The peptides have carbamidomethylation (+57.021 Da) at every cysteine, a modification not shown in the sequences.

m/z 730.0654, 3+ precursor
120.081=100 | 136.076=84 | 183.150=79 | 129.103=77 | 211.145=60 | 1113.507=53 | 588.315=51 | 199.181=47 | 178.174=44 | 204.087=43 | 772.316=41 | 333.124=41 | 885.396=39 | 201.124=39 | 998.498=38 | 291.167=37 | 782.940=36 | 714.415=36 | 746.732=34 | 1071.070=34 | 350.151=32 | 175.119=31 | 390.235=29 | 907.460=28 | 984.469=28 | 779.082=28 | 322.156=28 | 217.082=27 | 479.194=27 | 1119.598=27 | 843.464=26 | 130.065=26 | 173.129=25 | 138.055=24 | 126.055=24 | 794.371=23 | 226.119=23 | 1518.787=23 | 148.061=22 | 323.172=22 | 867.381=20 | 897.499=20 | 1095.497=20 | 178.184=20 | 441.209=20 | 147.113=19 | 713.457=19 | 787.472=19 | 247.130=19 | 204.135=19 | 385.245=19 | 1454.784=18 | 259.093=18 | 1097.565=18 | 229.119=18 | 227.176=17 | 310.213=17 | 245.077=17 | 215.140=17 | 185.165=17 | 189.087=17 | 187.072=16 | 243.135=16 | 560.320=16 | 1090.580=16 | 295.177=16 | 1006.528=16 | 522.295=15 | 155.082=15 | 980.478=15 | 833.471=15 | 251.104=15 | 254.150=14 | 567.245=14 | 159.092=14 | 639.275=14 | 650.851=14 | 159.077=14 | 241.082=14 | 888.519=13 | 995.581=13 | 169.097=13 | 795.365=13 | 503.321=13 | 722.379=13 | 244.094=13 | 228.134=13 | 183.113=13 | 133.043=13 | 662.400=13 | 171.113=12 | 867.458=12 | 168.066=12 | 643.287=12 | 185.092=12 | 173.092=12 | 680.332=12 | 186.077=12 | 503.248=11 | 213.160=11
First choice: PLVTMKPGSGTLVINIM(+15.99)SEGK
Confidence in the match: 0.90
PTMs: oxidation on M17; Theoretical neutral mass: 2187.1643 Da; Bonds covered: 10 of 20; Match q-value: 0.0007; From protein: Neuronal cell adhesion molecule (Nrcam, Q810U4)
Fragment matches:
147.11,y1 +K
204.14,y2 +G
567.25,y5 +M(+15.99)SE
680.33,y6 +I
794.37,y7 +N
907.46,y8 +I
1006.53,y9 +V
1518.79,y15
211.15,b2 +PL
310.21,b3 +V
129.10,y1-H2O
503.25,y5-CH4SO
843.46,y8-CH4SO
1454.78,y15-CH4SO
183.15,a2

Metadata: Digestion: trypsin. Instrument: Orbitrap Fusion Lumos; fragmentation: HCD.